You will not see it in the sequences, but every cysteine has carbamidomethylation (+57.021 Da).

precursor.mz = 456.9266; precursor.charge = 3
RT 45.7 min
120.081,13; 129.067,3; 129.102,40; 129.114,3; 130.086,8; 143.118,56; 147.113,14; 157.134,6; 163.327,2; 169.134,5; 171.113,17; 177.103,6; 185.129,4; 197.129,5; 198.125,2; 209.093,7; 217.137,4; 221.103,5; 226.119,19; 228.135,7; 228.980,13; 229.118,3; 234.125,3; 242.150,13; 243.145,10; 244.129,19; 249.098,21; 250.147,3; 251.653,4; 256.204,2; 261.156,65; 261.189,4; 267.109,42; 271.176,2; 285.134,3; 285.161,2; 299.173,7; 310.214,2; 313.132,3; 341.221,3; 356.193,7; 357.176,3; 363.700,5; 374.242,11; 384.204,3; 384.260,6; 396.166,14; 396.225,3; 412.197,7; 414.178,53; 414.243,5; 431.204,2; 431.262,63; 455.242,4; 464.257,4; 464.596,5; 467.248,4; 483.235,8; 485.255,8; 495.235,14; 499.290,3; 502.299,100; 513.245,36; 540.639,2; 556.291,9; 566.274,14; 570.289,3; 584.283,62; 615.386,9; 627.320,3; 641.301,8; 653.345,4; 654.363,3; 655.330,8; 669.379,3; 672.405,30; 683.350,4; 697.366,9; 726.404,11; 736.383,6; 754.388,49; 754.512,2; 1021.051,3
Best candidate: EHFVALGIAGINK - 99%
Modified residues: none; Precursor error: +1.3 ppm; Backbone bonds with an ion: 11 of 12; Order not shown by the fragments: E1-H2
Fragment matches: 120.081 F immonium; 129.067 internal AG; 129.102 y1-H2O+; 130.086 y1-NH3+; 143.118 internal VA-CO; 147.113 y1+; 157.134 internal AL-CO; 171.113 internal VA; 185.129 internal AL; 228.135 internal IN; 242.150 internal ALG; 243.145 y2-H2O+; 244.129 y2-NH3+; 249.098 b2-H2O+; 251.653 y5++; 261.156 y2+; 267.109 b2+; 285.134 internal HF; 299.173 internal GIAG; 341.221 internal VALG; 356.193 internal AGIN; 374.242 y3+; 384.204 internal HFV; 396.166 b3-H2O+; 414.178 b3+; 431.262 y4+; 455.242 internal HFVA; 495.235 b4-H2O+; 502.299 y5+; 513.245 b4+; 556.291 a5+; 566.274 b5-H2O+; 584.283 b5+; 615.386 y6+; 672.405 y7+; 697.366 b6+; 736.383 b7-H2O+; 754.388 b7+

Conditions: Sample details: organism: Metallosphaera javensis; material: whole cells; treatment: none (host monoculture). Digestion was done with trypsin. Fragment spectra were generated by HCD and measured on Orbitrap Exploris 480.